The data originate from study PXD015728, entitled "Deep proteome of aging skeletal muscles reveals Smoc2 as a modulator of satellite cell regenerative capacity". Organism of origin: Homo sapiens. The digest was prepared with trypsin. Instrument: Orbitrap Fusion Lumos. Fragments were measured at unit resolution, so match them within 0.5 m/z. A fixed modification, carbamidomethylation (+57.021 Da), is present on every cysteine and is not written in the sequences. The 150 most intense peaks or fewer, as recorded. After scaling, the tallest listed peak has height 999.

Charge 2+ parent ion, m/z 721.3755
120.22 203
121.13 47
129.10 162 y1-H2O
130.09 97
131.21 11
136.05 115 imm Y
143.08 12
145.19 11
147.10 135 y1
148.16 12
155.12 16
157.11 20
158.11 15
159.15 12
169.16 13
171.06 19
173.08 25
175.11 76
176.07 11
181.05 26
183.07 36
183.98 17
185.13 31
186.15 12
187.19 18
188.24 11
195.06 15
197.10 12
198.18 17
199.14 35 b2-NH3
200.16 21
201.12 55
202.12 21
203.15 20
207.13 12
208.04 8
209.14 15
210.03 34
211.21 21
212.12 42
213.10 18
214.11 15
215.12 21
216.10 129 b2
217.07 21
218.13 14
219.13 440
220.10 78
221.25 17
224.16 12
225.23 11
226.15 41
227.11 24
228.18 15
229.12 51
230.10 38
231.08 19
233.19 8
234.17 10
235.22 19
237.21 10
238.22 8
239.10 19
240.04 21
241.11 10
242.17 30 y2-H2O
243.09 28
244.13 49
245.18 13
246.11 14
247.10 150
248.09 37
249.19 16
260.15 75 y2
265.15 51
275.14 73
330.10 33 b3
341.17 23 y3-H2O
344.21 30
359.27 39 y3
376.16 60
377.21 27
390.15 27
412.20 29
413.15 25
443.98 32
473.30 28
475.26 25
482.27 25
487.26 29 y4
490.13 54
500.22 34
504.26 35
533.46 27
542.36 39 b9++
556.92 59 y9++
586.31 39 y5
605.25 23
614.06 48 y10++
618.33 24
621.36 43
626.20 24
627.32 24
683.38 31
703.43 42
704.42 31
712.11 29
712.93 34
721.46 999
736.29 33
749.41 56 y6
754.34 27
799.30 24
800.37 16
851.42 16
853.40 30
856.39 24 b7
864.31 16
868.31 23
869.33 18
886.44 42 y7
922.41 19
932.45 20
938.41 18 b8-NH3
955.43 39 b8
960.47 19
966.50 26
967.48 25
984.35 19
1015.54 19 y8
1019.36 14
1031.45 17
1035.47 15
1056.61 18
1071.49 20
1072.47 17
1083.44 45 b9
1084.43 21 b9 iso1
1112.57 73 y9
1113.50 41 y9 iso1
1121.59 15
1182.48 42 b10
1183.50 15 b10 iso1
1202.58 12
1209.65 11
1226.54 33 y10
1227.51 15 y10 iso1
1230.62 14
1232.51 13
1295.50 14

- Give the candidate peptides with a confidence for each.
  SQNPEHYVQVLK (confident, 99%)

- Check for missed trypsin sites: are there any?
  Zero missed sites.